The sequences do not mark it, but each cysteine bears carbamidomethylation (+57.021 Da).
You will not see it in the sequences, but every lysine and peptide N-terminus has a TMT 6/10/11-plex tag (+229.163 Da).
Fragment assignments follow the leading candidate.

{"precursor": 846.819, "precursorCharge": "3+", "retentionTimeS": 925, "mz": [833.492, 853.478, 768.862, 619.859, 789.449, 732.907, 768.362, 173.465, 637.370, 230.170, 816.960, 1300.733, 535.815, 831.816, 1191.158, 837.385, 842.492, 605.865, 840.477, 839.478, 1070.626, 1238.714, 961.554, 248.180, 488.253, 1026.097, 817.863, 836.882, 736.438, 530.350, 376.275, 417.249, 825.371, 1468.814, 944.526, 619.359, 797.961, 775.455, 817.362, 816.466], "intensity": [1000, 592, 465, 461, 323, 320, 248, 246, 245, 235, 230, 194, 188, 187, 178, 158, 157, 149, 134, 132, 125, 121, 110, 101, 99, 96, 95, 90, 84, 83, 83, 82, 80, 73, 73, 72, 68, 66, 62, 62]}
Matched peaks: y1 = 376.275 | y4 = 637.370 | y5 = 736.438 | y6 = 833.492 | y6 2+ = 417.249 | y7 = 961.554 | y10 = 1300.733 | y12 = 1468.814 | y15 2+ = 1026.097 | b2 = 488.253 | b5 = 1070.626 | b5 2+ = 535.815 | b7 = 1238.714 | b7 2+ = 619.859 | b9 2+ = 732.907 | b10 2+ = 789.449 | b11 2+ = 853.478 | y4-H2O = 619.359 | y6-NH3 = 816.466 | y7-NH3 = 944.526 | tag ion = 230.170
Potential peptides: {"EEPKQPAPELQPVSSSK": "confident, 99%"}
Mods: only the fixed ones; Formula: C104[13C]12H191N24[15N]3O35; Theoretical neutral mass: 2537.4310 Da; Bonds covered: 9 of 16; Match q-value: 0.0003; Species: Chaetomium thermophilum

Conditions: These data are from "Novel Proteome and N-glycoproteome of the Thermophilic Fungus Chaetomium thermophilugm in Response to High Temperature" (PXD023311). The origin of the sample is Thermochaetoides thermophila. Experimental condition: strain: CGMCC 3.17990; material: mycelium; medium: CCM medium; time: 3 days growth; temperature: 30, 50 and 55 °C mixed in one TMT set; fraction: 13. Digestion of the proteins employed trypsin. Recorded with HCD fragmentation (instrument: Q Exactive Plus).